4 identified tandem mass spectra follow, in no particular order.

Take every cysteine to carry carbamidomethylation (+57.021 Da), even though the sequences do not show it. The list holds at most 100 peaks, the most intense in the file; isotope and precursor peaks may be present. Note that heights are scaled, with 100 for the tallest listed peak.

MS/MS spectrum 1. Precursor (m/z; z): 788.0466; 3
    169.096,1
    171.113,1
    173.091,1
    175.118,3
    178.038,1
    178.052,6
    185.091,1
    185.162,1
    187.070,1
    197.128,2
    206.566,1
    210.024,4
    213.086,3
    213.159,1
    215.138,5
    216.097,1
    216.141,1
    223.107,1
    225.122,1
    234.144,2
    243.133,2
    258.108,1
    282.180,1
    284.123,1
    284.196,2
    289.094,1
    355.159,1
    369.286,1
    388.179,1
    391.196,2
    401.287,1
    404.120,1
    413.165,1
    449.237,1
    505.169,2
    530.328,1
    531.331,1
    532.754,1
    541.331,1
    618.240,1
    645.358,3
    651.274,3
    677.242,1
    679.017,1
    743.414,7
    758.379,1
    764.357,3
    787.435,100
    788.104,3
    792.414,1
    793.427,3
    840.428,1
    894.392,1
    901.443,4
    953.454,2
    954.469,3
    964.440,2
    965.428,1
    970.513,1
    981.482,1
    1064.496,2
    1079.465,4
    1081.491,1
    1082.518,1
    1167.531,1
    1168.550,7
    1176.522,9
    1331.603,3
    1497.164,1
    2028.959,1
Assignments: b2 171.113 | y3-18^2+ 173.091 | y2 234.144 | int(PDA) 284.123 | b3 284.196 | int(CQD) 404.120 | int(PDAE) 413.165 | int(TCQD) 505.169 | y5 651.274 | y6 764.357 | b8 901.443 | y8 964.440 | y9 1079.465 | y10 1176.522
What it could be:
1. IGLLTCQDLATPDAELCQESK - 90%
Modified residues: only the fixed ones
Chemical formula: C98H164N26O37S2

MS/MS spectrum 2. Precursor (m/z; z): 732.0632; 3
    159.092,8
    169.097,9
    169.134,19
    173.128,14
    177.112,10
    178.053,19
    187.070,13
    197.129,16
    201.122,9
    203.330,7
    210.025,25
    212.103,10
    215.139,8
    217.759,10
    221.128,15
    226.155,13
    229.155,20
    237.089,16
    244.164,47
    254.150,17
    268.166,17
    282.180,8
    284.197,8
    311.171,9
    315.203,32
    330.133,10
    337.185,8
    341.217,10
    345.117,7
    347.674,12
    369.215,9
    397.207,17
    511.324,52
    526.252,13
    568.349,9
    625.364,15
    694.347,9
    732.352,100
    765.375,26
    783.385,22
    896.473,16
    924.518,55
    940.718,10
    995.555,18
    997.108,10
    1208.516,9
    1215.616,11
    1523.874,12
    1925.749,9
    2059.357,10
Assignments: a3 226.155 | y2 244.164 | b3 254.150 | int(PVA) 268.166 | int(NPV) 311.171 | y3 315.203 | int(PVAE) 397.207 | y5 511.324 | int(PVAEE) 526.252 | y6 625.364 | y9 924.518 | y10 995.555
What it could be:
1. GVPVAEEVSALFAGELNPVAPK - 90%
Modified residues: none
Chemical formula: C100H160N24O31

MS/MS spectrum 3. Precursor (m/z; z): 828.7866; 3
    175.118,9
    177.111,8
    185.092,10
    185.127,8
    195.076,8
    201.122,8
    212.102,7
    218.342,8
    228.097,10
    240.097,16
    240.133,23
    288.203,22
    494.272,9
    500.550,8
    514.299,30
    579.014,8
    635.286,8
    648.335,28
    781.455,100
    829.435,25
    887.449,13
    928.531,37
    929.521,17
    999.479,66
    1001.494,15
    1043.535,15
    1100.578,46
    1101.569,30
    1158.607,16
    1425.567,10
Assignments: y1 175.118 | int(SP) 185.092 | b2 185.127 | int(LS) 201.122 | int(PAA) 240.133 | y2 288.203 | y4 514.299 | y7 781.455 | y8 928.531 | y9 1043.535 | y10 1100.578 | b13 1158.607
What it could be:
1. ALSPPPGAEVPAALLGDFPGLPELR - 90%
Modified residues: none
Chemical formula: C115H182N28O33

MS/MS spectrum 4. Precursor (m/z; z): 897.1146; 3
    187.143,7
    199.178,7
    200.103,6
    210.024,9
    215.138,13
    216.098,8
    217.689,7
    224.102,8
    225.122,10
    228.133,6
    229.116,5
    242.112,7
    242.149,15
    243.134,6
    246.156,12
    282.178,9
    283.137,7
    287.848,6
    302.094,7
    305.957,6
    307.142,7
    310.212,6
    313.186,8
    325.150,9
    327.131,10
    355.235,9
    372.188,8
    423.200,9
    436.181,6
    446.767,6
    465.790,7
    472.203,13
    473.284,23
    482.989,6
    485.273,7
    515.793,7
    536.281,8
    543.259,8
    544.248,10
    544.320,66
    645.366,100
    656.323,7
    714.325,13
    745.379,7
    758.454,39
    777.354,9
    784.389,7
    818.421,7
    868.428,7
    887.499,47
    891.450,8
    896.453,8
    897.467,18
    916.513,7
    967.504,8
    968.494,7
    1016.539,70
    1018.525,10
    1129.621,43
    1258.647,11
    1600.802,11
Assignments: int(LT-28) 187.143 | int(QA) 200.103 | int(LT) 215.138 | int(SQ) 216.098 | int(PGS-18) 224.102 | int(EL-18) 225.122 | int(QV) 228.133 | int(PGS) 242.112 | int(LQ) 242.149 | int(EL) 243.134 | y2 246.156 | b3 302.094 | int(LQA) 313.186 | int(LLQ) 355.235 | int(PGSTE) 472.203 | y4 473.284 | y5 544.320 | y6 645.366 | y7 758.454 | b7 777.354 | y8 887.499 | prec-17^3+ 891.450 | y9 1016.539 | y10 1129.621 | y11 1258.647 | y15 1600.802
What it could be:
1. GDESQFLLQAPGSTELEELTAQVAR - 99%
Modified residues: none
Chemical formula: C115H185N31O43

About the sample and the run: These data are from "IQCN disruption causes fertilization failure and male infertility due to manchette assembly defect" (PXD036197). The sample was obtained from Mus musculus. The proteins were cleaved with trypsin. The mass spectrometer was Q Exactive HF. These are deconvoluted peaks, so an ion of higher charge, the precursor included, can appear at its 1+ m/z.